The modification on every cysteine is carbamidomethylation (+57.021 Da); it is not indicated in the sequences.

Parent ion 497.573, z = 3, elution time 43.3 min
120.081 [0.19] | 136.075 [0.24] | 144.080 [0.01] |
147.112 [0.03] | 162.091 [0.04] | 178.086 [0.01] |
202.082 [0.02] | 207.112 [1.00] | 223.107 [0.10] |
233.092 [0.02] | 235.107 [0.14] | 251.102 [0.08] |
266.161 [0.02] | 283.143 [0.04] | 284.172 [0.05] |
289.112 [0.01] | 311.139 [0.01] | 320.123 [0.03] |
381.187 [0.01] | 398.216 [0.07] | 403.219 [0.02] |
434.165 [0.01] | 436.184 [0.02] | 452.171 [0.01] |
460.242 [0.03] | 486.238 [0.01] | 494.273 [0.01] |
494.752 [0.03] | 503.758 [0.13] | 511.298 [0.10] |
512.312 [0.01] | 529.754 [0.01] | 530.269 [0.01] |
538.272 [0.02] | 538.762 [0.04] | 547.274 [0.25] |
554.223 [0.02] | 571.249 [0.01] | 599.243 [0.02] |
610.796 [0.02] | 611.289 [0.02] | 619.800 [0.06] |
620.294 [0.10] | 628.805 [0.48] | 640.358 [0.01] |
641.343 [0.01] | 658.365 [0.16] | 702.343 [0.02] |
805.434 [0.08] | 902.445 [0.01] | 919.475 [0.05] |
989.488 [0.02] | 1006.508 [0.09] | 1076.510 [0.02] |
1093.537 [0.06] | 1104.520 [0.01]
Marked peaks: 147.112 [y1]; 284.172 [y2]; 398.216 [y3]; 511.298 [y4]; 658.365 [y5]; 805.434 [y6]; 403.219 [y6^2]; 919.475 [y7]; 460.242 [y7^2]; 1006.508 [y8]; 503.758 [y8^2]; 1093.537 [y9]; 547.274 [y9^2]; 628.805 [y10^2]; 702.343 [y11^2]; 235.107 [b2]; 266.161 [y2-H2O]; 381.187 [y3-NH3]; 494.273 [y4-NH3]; 641.343 [y5-NH3]; 902.445 [y7-NH3]; 989.488 [y8-NH3]; 494.752 [y8-H2O^2]; 1076.510 [y9-NH3]; 538.272 [y9-H2O^2]; 538.762 [y9-NH3^2]; 619.800 [y10-H2O^2]; 620.294 [y10-NH3^2]; 554.223 [b5-H2O]; 207.112 [a2]; 202.082 [int. SN]; 223.107 [int. YS-CO]; 233.092 [int. YS-H2O]; 251.102 [int. YS]; 283.143 [int. FY-CO]; 289.112 [int. SSN]; 311.139 [int. FY]; 436.184 [int. SSNF]; 120.081 [imm F]; 136.075 [imm Y]
Call: SFYSSNFFLNHK
Conf.: 0.99
Could also be: none found
Mods: none

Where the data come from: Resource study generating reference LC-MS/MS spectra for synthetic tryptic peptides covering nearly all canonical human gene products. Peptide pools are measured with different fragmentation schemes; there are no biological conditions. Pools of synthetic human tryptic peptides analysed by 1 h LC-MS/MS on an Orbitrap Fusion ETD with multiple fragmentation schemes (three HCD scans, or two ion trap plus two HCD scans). Sample conditions: run type: standard. Method used for fragmentation: HCD. The peptides are synthetic standards.